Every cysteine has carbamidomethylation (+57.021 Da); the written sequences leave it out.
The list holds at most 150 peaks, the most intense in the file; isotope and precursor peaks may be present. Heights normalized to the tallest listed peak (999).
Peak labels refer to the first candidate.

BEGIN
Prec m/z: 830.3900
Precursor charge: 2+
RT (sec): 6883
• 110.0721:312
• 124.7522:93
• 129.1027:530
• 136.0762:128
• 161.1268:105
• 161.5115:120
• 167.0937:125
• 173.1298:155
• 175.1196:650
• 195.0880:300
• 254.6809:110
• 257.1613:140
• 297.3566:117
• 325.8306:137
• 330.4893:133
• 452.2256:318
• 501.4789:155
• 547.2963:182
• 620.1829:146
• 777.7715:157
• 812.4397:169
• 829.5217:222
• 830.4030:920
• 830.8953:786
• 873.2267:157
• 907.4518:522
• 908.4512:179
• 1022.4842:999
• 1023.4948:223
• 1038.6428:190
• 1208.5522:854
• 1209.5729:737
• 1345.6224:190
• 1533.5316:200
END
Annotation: y1 (175.1196); y4 (547.2963); y7 (907.4518); y8 (1022.4842); y9 (1208.5522); y10 (1345.6224); b4 (452.2256); y2-NH3 (257.1613); internal GH-CO (167.0937); internal GH (195.0880); imm H (110.0721); y7 isotope (908.4512); y8 isotope (1023.4948)
Proposed sequence: KEGHWDCSICLVR
Chance of being right: 99%
Also possible: none found
Modifications: only the fixed ones; Precursor mass error: -0.2 ppm; Explained intensity: 48%; Protein: E3 SUMO-protein ligase RanBP2 (RANBP2, P49792); Species: Homo sapiens; Precursor neutral mass: 1658.765 Da; Stretches of unproven order: K1-G3, C7-I9, C10-V12

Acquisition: The sample derives from Homo sapiens. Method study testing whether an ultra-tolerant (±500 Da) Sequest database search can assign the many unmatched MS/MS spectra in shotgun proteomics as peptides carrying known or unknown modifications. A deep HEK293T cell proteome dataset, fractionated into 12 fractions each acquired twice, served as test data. For digestion, trypsin was used. The data were collected using HCD fragmentation.